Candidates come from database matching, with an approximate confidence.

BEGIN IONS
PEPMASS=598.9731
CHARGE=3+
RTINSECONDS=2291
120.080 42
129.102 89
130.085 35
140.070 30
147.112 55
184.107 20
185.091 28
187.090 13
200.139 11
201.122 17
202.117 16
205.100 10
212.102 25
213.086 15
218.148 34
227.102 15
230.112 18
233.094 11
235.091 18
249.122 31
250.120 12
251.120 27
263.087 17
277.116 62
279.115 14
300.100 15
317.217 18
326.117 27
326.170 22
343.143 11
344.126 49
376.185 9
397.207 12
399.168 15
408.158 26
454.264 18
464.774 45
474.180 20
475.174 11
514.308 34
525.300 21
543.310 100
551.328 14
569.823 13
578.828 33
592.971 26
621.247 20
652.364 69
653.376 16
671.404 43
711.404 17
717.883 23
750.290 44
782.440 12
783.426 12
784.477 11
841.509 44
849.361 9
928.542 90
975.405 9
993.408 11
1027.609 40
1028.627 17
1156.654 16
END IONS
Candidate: QTMMFEVSGIKPEVAK [99%]
Theoretical neutral mass: 1793.9056 Da; Mass error: -4.5 ppm; Explained intensity: 84%; Bonds covered: 12 of 15; Order not fixed by the main ion series: Q1-T2, G9-I10, P12-E13
Labelled peaks: y_1 = 147.112 | y_2 = 218.148 | y_3 = 317.217 | y_5 = 543.310 | y_6 = 671.404 | y_8 = 841.509 | y_9 = 928.542 | y_9(2+) = 464.774 | y_10 = 1027.609 | y_10(2+) = 514.308 | y_11 = 1156.654 | y_11(2+) = 578.828 | y_12(2+) = 652.364 | y_13(2+) = 717.883 | b_2 = 230.112 | y_1-18 = 129.102 | y_1-17 = 130.085 | y_2-18 = 200.139 | y_2-17 = 201.122 | y_5-18 = 525.300 | y_11-18(2+) = 569.823 | b_2-18 = 212.102 | b_2-17 = 213.086 | b_3-18 = 343.143 | b_3-17 = 344.126 | b_4-18 = 474.180 | b_5-18 = 621.247 | b_6-18 = 750.290 | b_7-18 = 849.361 | b_9-18 = 993.408 | a_2 = 202.117 | p-18(3+) = 592.971 | int(TM-28) = 205.100 | int(PE) = 227.102 | int(TM) = 233.094 | int(MM-28) = 235.091 | int(FE-28) = 249.122 | int(MF-28) = 251.120 | int(MM) = 263.087 | int(FE) = 277.116 | int(MF) = 279.115 | int(PEV) = 326.170 | int(FEV) = 376.185 | int(PEVA) = 397.207 | int(MFE) = 408.158 | int(KPEV) = 454.264 | imm. F = 120.080

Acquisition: The sample was digested using trypsin. Setup: Orbitrap Exploris 480, HCD.